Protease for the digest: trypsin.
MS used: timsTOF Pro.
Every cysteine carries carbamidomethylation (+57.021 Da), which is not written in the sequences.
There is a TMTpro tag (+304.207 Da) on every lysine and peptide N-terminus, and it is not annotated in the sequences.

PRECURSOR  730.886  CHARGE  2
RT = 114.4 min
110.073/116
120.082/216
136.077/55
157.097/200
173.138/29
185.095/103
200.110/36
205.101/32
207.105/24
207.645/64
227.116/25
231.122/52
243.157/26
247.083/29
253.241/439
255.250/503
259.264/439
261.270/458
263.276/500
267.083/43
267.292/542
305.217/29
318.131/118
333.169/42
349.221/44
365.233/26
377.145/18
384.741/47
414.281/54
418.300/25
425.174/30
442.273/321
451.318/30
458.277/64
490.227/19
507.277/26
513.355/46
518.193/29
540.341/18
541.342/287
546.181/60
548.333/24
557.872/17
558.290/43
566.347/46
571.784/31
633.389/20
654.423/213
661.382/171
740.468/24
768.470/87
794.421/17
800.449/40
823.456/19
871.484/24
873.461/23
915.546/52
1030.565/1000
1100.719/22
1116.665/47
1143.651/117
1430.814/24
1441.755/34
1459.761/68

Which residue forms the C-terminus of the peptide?
Aspartate, i.e. D.

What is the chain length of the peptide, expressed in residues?
Length: 10 residues.

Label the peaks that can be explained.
{"318.131": "y(3)", "442.273": "b(1)", "541.342": "b(2)", "654.423": "b(3)", "768.470": "b(4)", "915.546": "b(5)", "458.277": "b(5)^2", "1030.565": "b(6)", "1143.651": "b(7)", "507.277": "b(6)-17^2", "414.281": "a(1)", "513.355": "a(2)", "377.145": "internal NFD", "490.227": "internal INFD", "110.073": "H immonium", "120.082": "F immonium", "305.217": "cleaved tag"}

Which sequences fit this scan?
HVINFDLPSD [0.99]

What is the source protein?
RNA helicase (LOC100759657, A0A9J7JT79), residues 532 to 541; number of other genes with the same peptide: 3.